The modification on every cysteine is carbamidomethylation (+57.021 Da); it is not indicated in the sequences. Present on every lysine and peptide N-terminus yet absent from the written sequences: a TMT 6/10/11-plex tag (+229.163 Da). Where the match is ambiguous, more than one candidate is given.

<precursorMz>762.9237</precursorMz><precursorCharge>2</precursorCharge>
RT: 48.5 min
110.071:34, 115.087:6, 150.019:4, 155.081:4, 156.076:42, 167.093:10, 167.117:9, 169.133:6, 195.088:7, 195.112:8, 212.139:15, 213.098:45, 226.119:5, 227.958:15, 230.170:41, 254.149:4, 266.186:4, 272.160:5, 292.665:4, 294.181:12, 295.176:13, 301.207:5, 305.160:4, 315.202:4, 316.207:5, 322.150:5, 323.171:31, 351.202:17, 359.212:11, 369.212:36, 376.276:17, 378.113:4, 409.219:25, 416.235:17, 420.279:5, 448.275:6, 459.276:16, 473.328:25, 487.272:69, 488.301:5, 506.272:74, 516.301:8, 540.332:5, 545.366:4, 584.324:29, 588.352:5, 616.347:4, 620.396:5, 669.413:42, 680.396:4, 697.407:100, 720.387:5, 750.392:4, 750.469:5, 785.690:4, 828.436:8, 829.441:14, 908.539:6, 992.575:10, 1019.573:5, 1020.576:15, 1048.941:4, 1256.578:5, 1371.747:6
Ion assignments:
| m/z | ion |
|---|---|
| 156.076 | y1 +H |
| 213.098 | y2 +G |
| 409.219 | y4 +PV |
| 506.272 | y5 +P |
| 828.436 | y8 +PPQ |
| 359.212 | b1 +E |
| 416.235 | b2 +G |
| 487.272 | b3 +A |
| 584.324 | b4 +P |
| 697.407 | b5 +I |
| 1019.573 | b8 +PPQ |
| 195.088 | y2-H2O |
| 459.276 | a3 |
| 669.413 | a5 |
| 167.117 | int PP-CO |
| 195.112 | int PP |
| 226.119 | int PQ |
| 254.149 | int PVG |
| 294.181 | int PPV |
| 323.171 | int PPQ |
| 351.202 | int PPVG |
| 616.347 | int PPQPPV |
| 110.071 | imm H |
| 230.170 | cleaved tag |
Proposed peptides:
- EGAPIPPQPPVGH (prob. 0.99)
Modified residues: only the fixed ones | Calculated monoisotopic mass: 1523.8299 Da | Cleavages seen: 9 of 12 | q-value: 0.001 | Peptide ends: one end was not made by the enzyme

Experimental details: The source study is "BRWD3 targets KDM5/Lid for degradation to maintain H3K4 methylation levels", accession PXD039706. The analysed material came from Drosophila melanogaster. Experimental condition: material: embryos; time: 18-24 h after egg laying; extract: anti-HA immunoprecipitation; mixed conditions: BRWD3-HA IP and Oregon-R control IP, 3 replicates each. Protease: trypsin. How were the spectra acquired? On Orbitrap Fusion, using HCD.